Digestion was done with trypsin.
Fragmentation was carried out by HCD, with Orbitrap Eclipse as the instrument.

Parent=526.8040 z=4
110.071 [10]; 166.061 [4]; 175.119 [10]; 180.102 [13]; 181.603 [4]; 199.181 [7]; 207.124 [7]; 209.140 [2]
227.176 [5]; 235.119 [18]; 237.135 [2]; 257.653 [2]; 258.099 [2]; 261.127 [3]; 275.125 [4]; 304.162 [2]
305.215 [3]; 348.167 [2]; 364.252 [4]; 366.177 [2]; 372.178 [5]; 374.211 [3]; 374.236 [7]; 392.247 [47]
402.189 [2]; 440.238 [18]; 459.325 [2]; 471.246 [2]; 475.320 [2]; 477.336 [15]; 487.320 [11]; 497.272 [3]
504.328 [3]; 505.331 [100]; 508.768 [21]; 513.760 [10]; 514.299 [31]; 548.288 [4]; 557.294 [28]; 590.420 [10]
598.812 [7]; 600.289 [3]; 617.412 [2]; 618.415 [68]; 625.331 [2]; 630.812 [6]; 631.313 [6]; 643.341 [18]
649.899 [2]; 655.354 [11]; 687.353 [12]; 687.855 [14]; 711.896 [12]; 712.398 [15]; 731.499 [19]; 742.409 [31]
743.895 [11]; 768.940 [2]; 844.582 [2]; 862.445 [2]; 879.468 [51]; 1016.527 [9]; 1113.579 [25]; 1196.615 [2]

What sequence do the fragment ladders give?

The precursor ion (m/z 526.8040, charge 4+) has a neutral mass of 2103.187 Da.

For the y series, read from the C-terminus and start from water plus a proton (19.018):
y1 175.119: +156.101 = R
y2 304.162: +129.043 = E
y4 514.299: +210.137 = a gap that may be L/I + P (this step gives no order)
y5 643.341: +129.042 = E
y6 742.409: +99.068 = V
y7 879.468: +137.059 = H
y8 1016.527: +137.059 = H
y9 1113.579: +97.052 = P
From the last y ion to the whole peptide (MH+): 990.62 = a gap (residues unknown)

The b ladder begins at 1.007 (a proton) and is read from the N-terminus:
b1 392.247: +391.240 = S with the terminal +304.21
b2 505.331: +113.084 = L/I
b3 618.415: +113.084 = L/I
b4 731.499: +113.084 = L/I
b5 844.582: +113.083 = L/I

Given the precursor mass, the b ion at 844.582 and the y ion at 1113.579 break bonds that are 147.04 apart: M(+15.99)

From these steps alone: [TMTpro]-SLLLLM[Oxidation]PHHVE(210.137 Da)ER. Each L may be isoleucine.

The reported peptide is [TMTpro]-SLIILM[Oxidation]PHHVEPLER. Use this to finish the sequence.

Gap 210.137 -> PL (210.137)
The whole peptide comes to 2103.184 Da, against 2103.187 measured.

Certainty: secure
Marked peaks: 110.071: H immonium; 175.119: y(1); 199.181: int. LI-CO; 207.124: int. PH-CO; 209.140: int. HV-CO; 227.176: int. LI; 235.119: int. PH; 237.135: int. HV; 257.653: y(4)^2; 261.127: int. LM[Oxidation]; 275.125: int. HH; 304.162: y(2); 305.215: whole tag; 348.167: int. HVE-H2O; 364.252: a(1); 366.177: int. HVE; 372.178: int. PHH; 374.211: int. ILM[Oxidation]; 392.247: b(1); 440.238: y(7)^2; 471.246: int. PHHV; 477.336: a(2); 487.320: b(2)-H2O; 497.272: y(4)-NH3; 505.331: b(2); 508.768: y(8)^2; 514.299: y(4); 548.288: y(9)-H2O^2; 557.294: y(9)^2; 590.420: a(3); 598.812: y(10)-CH4SO^2; 600.289: int. PHHVE; 618.415: b(3); 625.331: y(5)-H2O; 630.812: y(10)^2; 631.313: y(10)^2 isotope; 643.341: y(5); 655.354: y(11)-CH4SO^2; 687.353: y(11)^2; 687.855: y(11)^2 isotope; 711.896: y(12)-CH4SO^2; 712.398: y(12)-CH4SO^2 isotope; 731.499: b(4); 742.409: y(6); 743.895: y(12)^2; 844.582: b(5); 862.445: y(7)-NH3; 879.468: y(7); 1016.527: y(8); 1113.579: y(9); 1196.615: y(10)-CH4SO